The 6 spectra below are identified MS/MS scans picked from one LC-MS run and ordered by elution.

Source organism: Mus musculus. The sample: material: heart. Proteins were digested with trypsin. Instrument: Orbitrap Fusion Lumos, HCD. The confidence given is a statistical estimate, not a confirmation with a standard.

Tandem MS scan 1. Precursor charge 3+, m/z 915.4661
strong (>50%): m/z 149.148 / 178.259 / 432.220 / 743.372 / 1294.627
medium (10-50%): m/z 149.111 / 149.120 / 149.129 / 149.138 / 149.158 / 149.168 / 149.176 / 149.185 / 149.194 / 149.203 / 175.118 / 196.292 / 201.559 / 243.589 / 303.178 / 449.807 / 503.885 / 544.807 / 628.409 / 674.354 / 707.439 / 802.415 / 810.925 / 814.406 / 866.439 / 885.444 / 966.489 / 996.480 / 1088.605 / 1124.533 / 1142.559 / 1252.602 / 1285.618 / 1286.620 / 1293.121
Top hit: (tmtpro)-ALRDQAEVC(cam)QQQQAAPVDEAGR (fairly confident)
Modifications: a TMTpro tag on the N-terminus and carbamidomethylation on C9; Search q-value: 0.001; Stretches of unproven order: A1-E7, V8-C9, P16-D18, A20-G21
Marked peaks:
  432.220 y4+
  743.372 y7+
  814.406 y8+
  885.444 y9+
  802.415 b11++
  303.178 y3+
  544.807 b7++
  1285.618 b21++
  866.439 b12++
  1124.533 y11-NH3+
  175.118 y1+
  1252.602 y12-NH3+
  1088.605 b7+
  996.480 y10-NH3+
  628.409 b3-NH3+
  674.354 b9++

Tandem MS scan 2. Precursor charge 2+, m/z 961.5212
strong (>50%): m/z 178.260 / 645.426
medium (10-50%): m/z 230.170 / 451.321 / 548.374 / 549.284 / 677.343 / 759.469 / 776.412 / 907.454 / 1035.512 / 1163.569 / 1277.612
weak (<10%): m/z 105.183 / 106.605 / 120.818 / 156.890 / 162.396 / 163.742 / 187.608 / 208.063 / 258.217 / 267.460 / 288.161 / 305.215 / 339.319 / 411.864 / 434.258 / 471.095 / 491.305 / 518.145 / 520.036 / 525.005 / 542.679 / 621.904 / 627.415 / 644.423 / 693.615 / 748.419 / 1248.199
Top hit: (tmtpro)-EDQVMQQNPPK(tmtpro) (confident)
Modifications: a TMTpro tag on the N-terminus and a TMTpro tag on K11; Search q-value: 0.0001; Stretches of unproven order: none
Marked peaks:
  645.426 y3+
  451.321 y1+
  776.412 b4+
  548.374 y2+
  549.284 b2+
  677.343 b3+
  1035.512 b6+
  1277.612 b8+
  907.454 b5+
  759.469 y4+
  1163.569 b7+
  748.419 a4+
  305.215 intact tag
  627.415 y3-H2O+
  434.258 b1+

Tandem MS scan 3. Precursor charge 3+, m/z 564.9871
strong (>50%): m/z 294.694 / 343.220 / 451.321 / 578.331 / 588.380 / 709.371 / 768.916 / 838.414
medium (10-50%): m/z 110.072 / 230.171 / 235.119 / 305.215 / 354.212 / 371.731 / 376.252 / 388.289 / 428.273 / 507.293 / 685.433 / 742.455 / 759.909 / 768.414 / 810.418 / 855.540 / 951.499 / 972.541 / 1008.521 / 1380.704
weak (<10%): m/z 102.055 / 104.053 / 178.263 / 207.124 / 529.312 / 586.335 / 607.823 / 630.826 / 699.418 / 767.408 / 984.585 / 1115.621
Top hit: (tmtpro)-AMAMELGPHK(tmtpro) (confident)
Modifications: a TMTpro tag on the N-terminus and a TMTpro tag on K10; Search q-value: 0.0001; Stretches of unproven order: none
Marked peaks:
  838.414 b5+
  451.321 y1+
  294.694 y2++
  578.331 b3+
  709.371 b4+
  343.220 y3++
  588.380 y2+
  742.455 y4+
  371.731 y4++
  685.433 y3+
  1008.521 b7+
  428.273 y5++
  507.293 b2+
  376.252 b1+
  951.499 b6+
  305.215 intact tag
  810.418 a5+
  855.540 y5+
  235.119 internal PH
  110.072 imm H
  104.053 imm M
  207.124 internal PH-CO
  102.055 imm E
  984.585 y6+
  1115.621 y7+

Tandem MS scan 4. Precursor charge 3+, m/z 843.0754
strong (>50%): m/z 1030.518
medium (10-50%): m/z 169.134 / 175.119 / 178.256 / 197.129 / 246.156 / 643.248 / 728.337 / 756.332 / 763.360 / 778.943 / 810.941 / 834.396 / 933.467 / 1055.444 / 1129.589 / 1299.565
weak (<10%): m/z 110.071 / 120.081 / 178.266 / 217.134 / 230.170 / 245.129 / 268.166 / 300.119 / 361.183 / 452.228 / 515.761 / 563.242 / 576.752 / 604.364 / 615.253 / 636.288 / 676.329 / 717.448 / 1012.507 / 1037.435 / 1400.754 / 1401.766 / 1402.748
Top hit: (tmtpro)-IC(cam)ALDDHVC(cam)M(ox)AFAGLTADAR (fairly confident)
Modifications: a TMTpro tag on the N-terminus, carbamidomethylation on C2, carbamidomethylation on C9 and oxidation on M10; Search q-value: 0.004; Stretches of unproven order: I1-A17
Marked peaks:
  246.156 y2+
  175.119 y1+
  361.183 y3+
  120.081 imm F
  110.071 imm H

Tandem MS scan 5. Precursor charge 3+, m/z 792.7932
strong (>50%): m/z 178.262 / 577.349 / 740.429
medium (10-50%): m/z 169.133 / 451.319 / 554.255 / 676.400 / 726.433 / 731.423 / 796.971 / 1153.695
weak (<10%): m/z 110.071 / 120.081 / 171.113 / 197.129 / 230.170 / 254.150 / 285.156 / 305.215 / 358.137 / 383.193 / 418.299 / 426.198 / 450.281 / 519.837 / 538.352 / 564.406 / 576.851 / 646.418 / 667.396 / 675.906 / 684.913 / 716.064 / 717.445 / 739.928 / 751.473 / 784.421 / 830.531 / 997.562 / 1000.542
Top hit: (tmtpro)-K(tmtpro)MGLDPTQLPVGENGIV (fairly confident)
Modifications: a TMTpro tag on the N-terminus and a TMTpro tag on K1; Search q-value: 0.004; Stretches of unproven order: K1-L4, P6-T7, P10-V17
Marked peaks:
  577.349 b5++
  740.429 b8++
  796.971 b9++
  1153.695 b5+
  676.400 b7++
  554.255 internal PVGENG
  731.423 b8-H2O++
  169.133 internal PV-CO
  358.137 internal GENG
  519.837 b4++
  197.129 internal PV
  305.215 intact tag
  383.193 internal GLDP
  285.156 internal NGI
  784.421 y8+
  667.396 b7-H2O++
  254.150 internal PVG
  171.113 internal GL

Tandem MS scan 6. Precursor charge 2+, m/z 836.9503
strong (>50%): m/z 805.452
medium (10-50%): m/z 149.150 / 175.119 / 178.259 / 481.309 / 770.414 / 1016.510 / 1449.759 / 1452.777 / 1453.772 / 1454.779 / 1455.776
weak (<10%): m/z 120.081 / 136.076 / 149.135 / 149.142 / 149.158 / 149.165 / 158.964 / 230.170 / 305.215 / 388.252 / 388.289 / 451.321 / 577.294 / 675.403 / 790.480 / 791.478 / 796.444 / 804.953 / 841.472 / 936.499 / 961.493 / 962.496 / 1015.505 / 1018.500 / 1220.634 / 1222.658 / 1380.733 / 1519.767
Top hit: (tmtpro)-M(ox)FLAALESSLDR (fairly confident)
Modifications: a TMTpro tag on the N-terminus and oxidation on M1; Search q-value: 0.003; Stretches of unproven order: M1-L3, A4-E7, S8-D11
Marked peaks:
  175.119 y1+
  577.294 y5+
  804.953 parent-CH4SO++
  120.081 imm F
  305.215 intact tag
  962.496 y9+ isotope
  961.493 y9+
  790.480 b5-CH4SO+